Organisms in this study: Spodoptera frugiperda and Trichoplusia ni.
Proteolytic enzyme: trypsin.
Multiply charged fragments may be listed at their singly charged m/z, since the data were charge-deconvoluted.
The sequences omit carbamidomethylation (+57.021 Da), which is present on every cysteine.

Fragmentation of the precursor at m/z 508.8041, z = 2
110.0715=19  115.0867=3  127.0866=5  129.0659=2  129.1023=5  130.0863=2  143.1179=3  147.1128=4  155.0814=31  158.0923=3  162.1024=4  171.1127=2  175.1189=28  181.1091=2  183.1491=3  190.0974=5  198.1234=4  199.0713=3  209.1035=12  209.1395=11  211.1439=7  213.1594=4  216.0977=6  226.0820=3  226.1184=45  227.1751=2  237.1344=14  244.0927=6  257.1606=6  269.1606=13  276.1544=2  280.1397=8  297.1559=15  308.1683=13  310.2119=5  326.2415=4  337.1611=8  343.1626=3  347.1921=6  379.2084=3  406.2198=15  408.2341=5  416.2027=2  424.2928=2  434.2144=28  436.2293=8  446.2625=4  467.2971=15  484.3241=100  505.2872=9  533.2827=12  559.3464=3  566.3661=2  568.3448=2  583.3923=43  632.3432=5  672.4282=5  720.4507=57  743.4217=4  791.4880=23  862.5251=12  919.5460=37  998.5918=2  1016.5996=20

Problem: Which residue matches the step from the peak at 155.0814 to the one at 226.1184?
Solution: They sit 71.0370 apart, and that matches alanine (A) (residue mass 71.0371).

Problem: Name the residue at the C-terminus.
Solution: Arginine (R)

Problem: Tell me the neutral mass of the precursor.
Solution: Mass (neutral) 1015.594 Da, computed as (m/z − 1.00728) × 2.

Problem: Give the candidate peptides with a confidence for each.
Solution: PGAAHVPLVR, confident

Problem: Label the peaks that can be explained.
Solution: {"110.0715": "imm(H)", "127.0866": "a2", "129.0659": "internal GA", "155.0814": "b2", "158.0923": "y1-NH3", "175.1189": "y1", "181.1091": "internal AH-CO", "183.1491": "internal PL-CO", "198.1234": "a3", "209.1035": "internal AH", "209.1395": "internal HV-CO", "211.1439": "internal PL", "213.1594": "internal LV", "226.1184": "b3", "237.1344": "internal HV", "257.1606": "y2-NH3", "269.1606": "a4", "280.1397": "internal AAH", "297.1559": "b4", "310.2119": "internal VPL", "337.1611": "internal GAAH", "379.2084": "internal AAHV", "406.2198": "a5", "416.2027": "b5-H2O", "434.2144": "b5", "467.2971": "y4-NH3", "484.3241": "y4", "505.2872": "a6", "533.2827": "b6", "566.3661": "y5-NH3", "583.3923": "y5", "720.4507": "y6", "743.4217": "b8", "791.4880": "y7", "862.5251": "y8", "919.5460": "y9", "1016.5996": "prec"}